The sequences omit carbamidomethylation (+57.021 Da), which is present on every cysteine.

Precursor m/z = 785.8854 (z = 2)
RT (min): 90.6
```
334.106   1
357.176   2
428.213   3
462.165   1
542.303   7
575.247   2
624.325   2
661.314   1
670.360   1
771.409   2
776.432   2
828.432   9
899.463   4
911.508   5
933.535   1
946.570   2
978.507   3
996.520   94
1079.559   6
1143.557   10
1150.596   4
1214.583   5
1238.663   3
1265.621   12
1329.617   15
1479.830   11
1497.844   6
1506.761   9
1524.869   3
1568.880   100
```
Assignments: 542.303 [y6] | 670.360 [y7] | 771.409 [y8] | 828.432 [y9] | 899.463 [y10] | 996.520 [y11] | 1143.557 [y12] | 1214.583 [y13] | 1329.617 [y14] | 357.176 [b3] | 428.213 [b4] | 575.247 [b5] | 978.507 [y11-H2O] | 1079.559 [y12-CH4SO] | 1150.596 [y13-CH4SO] | 1265.621 [y14-CH4SO] | 334.106 [internal DAM[Oxidation]] | 462.165 [internal QDAM[Oxidation]]
Matches:
* IQDAM[Oxidation]PAGTQPGGVGR: 0.99
Elemental formula: C64H107N21O23S
Precursor mass error: -0.4 ppm
Intensity explained: 56%
Backbone bonds with an ion: 9 of 15
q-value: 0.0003
Protein's organism: Physcomitrium patens
Residues whose order the peaks leave open: I1-Q2, P11-R16

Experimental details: The sample was taken from Physcomitrium patens. Enzyme: trypsin. Acquisition instrument: LTQ Orbitrap Velos.